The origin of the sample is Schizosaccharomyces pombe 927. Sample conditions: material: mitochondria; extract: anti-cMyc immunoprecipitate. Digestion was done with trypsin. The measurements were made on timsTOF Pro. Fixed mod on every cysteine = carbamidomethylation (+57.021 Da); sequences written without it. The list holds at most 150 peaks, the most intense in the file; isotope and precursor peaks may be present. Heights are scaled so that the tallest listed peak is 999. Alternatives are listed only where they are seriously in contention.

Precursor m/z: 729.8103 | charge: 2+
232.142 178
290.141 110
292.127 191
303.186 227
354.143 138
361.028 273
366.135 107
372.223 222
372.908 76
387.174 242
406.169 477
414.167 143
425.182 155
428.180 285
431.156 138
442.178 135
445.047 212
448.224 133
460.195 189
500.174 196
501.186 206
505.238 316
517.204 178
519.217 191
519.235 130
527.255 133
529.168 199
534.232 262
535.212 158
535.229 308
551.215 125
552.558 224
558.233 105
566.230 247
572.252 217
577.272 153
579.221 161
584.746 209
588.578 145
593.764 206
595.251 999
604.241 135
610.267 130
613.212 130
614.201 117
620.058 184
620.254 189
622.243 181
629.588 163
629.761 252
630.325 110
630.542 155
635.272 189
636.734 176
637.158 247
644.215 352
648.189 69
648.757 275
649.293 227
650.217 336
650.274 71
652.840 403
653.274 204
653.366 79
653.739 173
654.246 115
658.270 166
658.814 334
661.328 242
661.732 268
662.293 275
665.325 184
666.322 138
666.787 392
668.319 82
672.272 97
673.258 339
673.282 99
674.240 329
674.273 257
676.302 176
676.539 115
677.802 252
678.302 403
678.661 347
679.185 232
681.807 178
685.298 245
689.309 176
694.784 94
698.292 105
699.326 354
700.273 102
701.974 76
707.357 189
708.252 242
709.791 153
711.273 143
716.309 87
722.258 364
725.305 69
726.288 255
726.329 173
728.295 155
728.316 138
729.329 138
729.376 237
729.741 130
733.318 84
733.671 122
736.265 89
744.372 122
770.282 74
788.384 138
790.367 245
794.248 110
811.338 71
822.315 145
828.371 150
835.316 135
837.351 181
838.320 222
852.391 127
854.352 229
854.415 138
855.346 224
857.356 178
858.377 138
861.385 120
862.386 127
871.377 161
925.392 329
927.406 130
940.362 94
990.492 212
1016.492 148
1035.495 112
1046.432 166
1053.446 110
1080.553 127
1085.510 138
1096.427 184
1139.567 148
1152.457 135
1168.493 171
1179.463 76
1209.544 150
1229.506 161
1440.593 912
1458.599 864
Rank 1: GAYNQAQMM(ox)ESGR
Match probability: 90%
Could also be: none
Modifications: oxidation on M9 | Monoisotopic mass: 1457.6027 Da | Mass error: +2.3 ppm | Cleavages seen: 8 of 12 | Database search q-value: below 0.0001 | Protein: ATP synthase subunit alpha, mitochondrial (atp1, P24487) | Protein positions: 46-58 | Neutral mass: 1457.606 Da
Fragment annotation: 595.251 y5 | 406.169 b4 | 925.392 y8 | 662.293 y6-CH4SO | 534.232 b5 | 726.288 y6 | 854.352 y7 | 292.127 b3 | 232.142 y2 | 517.204 b5-NH3 | 448.224 y4 | 862.386 y8-CH4SO isotope | 861.385 y8-CH4SO | 1053.446 y9 | 716.309 b7-NH3 | 733.318 b7